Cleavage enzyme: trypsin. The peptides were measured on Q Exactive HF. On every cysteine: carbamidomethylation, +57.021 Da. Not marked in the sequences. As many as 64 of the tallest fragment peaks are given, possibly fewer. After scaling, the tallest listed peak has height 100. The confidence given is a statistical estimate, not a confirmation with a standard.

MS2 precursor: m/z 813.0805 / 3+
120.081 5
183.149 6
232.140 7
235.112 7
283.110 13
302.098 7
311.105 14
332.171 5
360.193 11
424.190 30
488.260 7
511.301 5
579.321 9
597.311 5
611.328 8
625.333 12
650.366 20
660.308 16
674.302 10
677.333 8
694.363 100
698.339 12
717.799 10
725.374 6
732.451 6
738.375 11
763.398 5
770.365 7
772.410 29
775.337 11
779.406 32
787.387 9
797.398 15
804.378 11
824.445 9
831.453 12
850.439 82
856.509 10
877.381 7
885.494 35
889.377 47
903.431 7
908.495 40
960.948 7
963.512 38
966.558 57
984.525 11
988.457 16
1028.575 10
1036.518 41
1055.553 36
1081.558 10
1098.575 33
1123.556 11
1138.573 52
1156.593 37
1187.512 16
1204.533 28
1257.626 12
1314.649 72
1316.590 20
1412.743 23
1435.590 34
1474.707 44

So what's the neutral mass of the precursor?
It comes to 2436.220 Da, via (m/z − 1.00728) × 3.

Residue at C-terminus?
R, arginine.

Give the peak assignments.
232.140 → y2 +GR
597.311 → y5 +HLD
694.363 → y6 +P
908.495 → y8 +TI
1055.553 → y9 +F
1156.593 → y10 +T
1474.707 → y13 +CGT
579.321 → b5
650.366 → b6 +A
779.406 → b7 +E
850.439 → b8 +A
963.512 → b9 +L
1123.556 → b10 +C
677.333 → y6-NH3
120.081 → imm F

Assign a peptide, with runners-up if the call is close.
  HNLTLAEALCGTTFTIPHLDGR (99%)

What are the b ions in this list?
b5, b6, b7, b8, b9 and b10.

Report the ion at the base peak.
The ion y6 gives the peak at m/z 694.363; it corresponds to the last 6 residues (PHLDGR), charge 1+.